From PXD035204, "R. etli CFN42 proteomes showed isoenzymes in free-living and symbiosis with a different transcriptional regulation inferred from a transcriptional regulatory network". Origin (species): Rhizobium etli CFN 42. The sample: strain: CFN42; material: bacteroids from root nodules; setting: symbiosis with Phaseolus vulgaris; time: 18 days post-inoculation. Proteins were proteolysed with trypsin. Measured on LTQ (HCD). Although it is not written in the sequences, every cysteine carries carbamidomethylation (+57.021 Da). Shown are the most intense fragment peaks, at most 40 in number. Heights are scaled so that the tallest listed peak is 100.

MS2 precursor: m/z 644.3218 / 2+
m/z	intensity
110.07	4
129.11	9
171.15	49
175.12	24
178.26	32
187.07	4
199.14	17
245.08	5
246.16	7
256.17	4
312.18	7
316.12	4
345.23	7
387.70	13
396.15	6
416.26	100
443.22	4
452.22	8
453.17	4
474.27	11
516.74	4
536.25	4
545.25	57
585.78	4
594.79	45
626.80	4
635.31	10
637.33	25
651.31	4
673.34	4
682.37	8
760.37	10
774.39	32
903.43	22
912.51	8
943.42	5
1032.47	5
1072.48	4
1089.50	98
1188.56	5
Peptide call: VVGEEHYEVAR
Certainty: near certain
Modifications: none
Formula: C56H86N16O19
Precursor error: +2.7 ppm
Matched intensity: 72%
Bonds covered: 10 of 10
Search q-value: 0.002
Taxon: Rhizobium etli
Neutral mass: 1286.629 Da
Stretches of unproven order: none
Identified fragments:
110.07  immonium H
171.15  a2
175.12  y1
187.07  internal GE
199.14  b2
246.16  y2
256.17  b3
316.12  internal GEE
345.23  y3
387.70  y6^2
396.15  internal EEH
443.22  y7-H2O^2
452.22  y7^2
453.17  internal GEEH
474.27  y4
516.74  y8^2
536.25  y9-H2O^2
545.25  y9^2
585.78  y10-H2O^2
594.79  y10^2
635.31  precursor-H2O^2
637.33  y5
651.31  b6
774.39  y6
903.43  y7
943.42  b8
1032.47  y8
1072.48  y9-NH3
1089.50  y9
1188.56  y10